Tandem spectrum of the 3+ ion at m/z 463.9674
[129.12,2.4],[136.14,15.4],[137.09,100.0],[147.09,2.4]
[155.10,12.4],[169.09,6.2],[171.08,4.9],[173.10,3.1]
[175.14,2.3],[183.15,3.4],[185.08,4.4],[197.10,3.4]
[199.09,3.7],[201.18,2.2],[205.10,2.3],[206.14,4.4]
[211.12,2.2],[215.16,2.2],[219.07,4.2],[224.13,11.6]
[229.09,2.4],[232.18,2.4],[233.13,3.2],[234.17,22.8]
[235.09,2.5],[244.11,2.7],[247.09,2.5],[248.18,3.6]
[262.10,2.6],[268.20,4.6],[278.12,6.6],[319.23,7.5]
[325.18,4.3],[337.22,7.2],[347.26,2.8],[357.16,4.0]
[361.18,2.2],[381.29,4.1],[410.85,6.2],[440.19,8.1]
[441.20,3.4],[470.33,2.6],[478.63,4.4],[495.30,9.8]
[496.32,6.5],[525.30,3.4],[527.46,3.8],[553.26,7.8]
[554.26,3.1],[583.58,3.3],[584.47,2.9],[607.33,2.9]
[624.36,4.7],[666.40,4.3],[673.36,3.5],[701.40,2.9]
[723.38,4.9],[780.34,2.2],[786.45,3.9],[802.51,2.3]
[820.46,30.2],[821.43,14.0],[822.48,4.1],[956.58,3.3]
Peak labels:
155.10 y1 +K[Label:13C(6)15N(2)]
268.20 y2 +I
381.29 y3 +L
624.36 y5 +QD
723.38 y6 +V
820.46 y7 +P
410.85 y7²⁺
956.58 y8 +K[Label:13C(6)15N(2)]
527.46 y9²⁺ +P
224.13 b2 +SK[Label:13C(6)15N(2)]
337.22 b3 +L
137.09 y1-H2O
607.33 y5-NH3
206.14 b2-H2O
319.23 b3-H2O
821.43 y7 isotope
Call: SK[Label:13C(6)15N(2)]LPK[Label:13C(6)15N(2)]PVQDLIK[Label:13C(6)15N(2)] (99%)
Modifications: a heavy SILAC label on K2, a heavy SILAC label on K5 and a heavy SILAC label on K12; Elemental formula: C45[13C]18H112N10[15N]6O17; Theoretical neutral mass: 1388.8817 Da; Cleavages seen: 9 of 11; From protein: Poly [ADP-ribose] polymerase 1 (PARP1, P09874)

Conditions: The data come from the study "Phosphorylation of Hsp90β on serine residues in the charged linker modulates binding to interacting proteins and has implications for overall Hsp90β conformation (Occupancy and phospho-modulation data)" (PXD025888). Taxon: Homo sapiens. Acquired on Orbitrap Fusion. Low-resolution MS/MS; allow 0.5 m/z on fragment masses.